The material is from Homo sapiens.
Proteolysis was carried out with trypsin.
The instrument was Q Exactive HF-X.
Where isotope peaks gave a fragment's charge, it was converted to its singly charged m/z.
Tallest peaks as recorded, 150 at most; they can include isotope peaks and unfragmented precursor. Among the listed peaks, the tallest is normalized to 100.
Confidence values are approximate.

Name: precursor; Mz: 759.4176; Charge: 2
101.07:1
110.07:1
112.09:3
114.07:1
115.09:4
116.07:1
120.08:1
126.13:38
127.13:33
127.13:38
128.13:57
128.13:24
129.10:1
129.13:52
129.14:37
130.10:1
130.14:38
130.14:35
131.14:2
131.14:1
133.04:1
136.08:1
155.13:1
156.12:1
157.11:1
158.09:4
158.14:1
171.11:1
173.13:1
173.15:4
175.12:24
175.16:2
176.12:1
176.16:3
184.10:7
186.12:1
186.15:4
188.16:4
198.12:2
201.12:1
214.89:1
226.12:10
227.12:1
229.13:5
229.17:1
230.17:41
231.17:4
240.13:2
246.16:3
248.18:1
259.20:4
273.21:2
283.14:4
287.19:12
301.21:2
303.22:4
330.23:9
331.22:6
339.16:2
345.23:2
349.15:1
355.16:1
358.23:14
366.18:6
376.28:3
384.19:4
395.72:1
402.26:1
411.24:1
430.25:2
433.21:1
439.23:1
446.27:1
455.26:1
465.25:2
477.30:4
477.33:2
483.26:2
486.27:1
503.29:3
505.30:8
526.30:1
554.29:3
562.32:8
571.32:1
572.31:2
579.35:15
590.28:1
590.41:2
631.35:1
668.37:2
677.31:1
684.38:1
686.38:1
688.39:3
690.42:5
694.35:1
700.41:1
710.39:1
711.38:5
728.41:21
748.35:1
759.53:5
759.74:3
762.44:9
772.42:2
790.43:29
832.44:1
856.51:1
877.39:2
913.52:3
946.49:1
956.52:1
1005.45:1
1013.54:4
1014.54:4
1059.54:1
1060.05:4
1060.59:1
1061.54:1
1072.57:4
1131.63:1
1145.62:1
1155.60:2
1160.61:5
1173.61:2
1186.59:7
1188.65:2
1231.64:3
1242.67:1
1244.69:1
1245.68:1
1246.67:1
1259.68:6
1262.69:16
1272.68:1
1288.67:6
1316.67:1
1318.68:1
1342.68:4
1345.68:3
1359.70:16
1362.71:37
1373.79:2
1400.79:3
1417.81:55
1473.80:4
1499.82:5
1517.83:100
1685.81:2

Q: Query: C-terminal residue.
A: Arginine, R.

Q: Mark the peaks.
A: [(175.12, "y(1) +R"), (246.16, "y(2) +A"), (345.23, "y(3) +V"), (446.27, "y(4) +T"), (503.29, "y(5) +G"), (631.35, "y(6) +Q"), (728.41, "y(7) +P"), (956.52, "y(8) +K(succ)"), (1013.54, "y(9) +G"), (1160.61, "y(10) +F"), (1231.64, "y(11) +A"), (287.19, "b(1) +(tmt)-G"), (358.23, "b(2) +A"), (505.30, "b(3) +F"), (562.32, "b(4) +G"), (790.43, "b(5) +K(succ)"), (1072.57, "b(8) +PQG"), (1173.61, "b(9) +T"), (1272.68, "b(10) +V"), (157.11, "y(1)-H2O"), (158.09, "y(1)-NH3"), (229.13, "y(2)-NH3"), (486.27, "y(5)-NH3"), (710.39, "y(7)-H2O"), (711.38, "y(7)-NH3"), (772.42, "b(5)-H2O"), (1155.60, "b(9)-H2O"), (259.20, "a(1)"), (330.23, "a(2)"), (477.30, "a(3)"), (762.44, "a(5)"), (1145.62, "a(9)"), (1244.69, "a(10)"), (1517.83, "precursor"), (283.14, "int PQG"), (384.19, "int PQGT"), (433.21, "int FGK(succ)"), (483.26, "int PQGTV"), (101.07, "Q immonium"), (112.09, "R-NH3 immonium"), (120.08, "F immonium"), (230.17, "cleaved tag"), (126.13, "reporter ion"), (127.13, "reporter ion"), (127.13, "reporter ion"), (128.13, "reporter ion"), (128.13, "reporter ion"), (129.13, "reporter ion"), (129.14, "reporter ion"), (130.14, "reporter ion"), (130.14, "reporter ion"), (131.14, "reporter ion"), (131.14, "reporter ion"), (176.12, "y(1) isotope"), (231.17, "cleaved tag isotope"), (1014.54, "y(9) isotope")]

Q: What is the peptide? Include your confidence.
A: (tmt)-GAFGK(succ)PQGTVAR
Estimated probability: 90%
Could also be: none

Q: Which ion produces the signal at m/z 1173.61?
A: At m/z 1173.61: b(9), corresponding to the first 9 residues (GAFGKPQGT), charge 1+.

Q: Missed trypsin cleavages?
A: No missed cleavages.

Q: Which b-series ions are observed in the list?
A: b1, b2, b3, b4, b5, b8, b9 and b10.

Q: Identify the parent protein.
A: Ribosomal protein uL16-like (RPL10L, Q96L21), residues 117 to 128; it is shared, with other genes numbering 1.